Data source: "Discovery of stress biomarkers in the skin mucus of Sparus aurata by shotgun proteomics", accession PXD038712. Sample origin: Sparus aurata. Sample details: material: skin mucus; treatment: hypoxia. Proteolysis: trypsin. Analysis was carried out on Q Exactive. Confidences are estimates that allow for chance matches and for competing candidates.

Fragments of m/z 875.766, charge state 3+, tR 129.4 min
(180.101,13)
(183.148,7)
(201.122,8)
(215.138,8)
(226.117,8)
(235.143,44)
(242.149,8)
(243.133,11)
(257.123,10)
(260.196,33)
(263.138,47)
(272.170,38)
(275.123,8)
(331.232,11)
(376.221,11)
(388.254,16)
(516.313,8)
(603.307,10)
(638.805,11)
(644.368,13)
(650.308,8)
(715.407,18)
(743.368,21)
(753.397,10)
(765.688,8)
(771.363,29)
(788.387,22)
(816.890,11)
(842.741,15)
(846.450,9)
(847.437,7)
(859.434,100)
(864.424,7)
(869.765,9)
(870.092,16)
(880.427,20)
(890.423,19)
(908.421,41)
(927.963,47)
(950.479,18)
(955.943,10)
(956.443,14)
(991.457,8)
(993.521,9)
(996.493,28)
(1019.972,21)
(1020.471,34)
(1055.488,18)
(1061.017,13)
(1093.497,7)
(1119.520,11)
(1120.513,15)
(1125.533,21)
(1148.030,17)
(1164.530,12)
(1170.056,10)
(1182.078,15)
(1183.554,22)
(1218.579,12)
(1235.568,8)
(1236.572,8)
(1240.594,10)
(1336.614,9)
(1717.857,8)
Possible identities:
#1 VYLEEHHPDRVQEFMAGAQGALK 0.99
Elemental formula: C116H177N33O35S; Monoisotopic mass: 2624.2806 Da; Intensity explained: 80%; Bond coverage: 18 of 22; From protein: Translationally-controlled tumor protein homolog (TPT1, A0A671WRH3); Precursor neutral mass: 2624.276 Da; Stretches of unproven order: P8-D9, V11-E13, L22-K23
Annotation: 215.138 = int LE-CO, 235.143 = a2, 242.149 = int GAL, 243.133 = int LE, 257.123 = int GAQ, 260.196 = y2, 263.138 = b2, 275.123 = int HH, 331.232 = y3, 376.221 = b3, 388.254 = y4, 516.313 = y5, 638.805 = b10++, 644.368 = y7, 715.407 = y8, 743.368 = b12-H2O++, 753.397 = y14++, 771.363 = b6, 788.387 = y21+++, 816.890 = b13++, 842.741 = y22+++, 846.450 = y9, 859.434 = y16++, 869.765 = prec-H2O+++, 870.092 = prec-NH3+++, 880.427 = a7, 890.423 = b14++, 908.421 = b7, 927.963 = y17++, 955.943 = b15++, 956.443 = b15++ isotope, 991.457 = b16++, 993.521 = y10, 996.493 = y18++, 1019.972 = b17++, 1020.471 = b17++ isotope, 1055.488 = b18++, 1061.017 = y19++, 1119.520 = b19++, 1125.533 = y20++, 1148.030 = b20++, 1182.078 = y21++, 1183.554 = b21++, 1717.857 = y16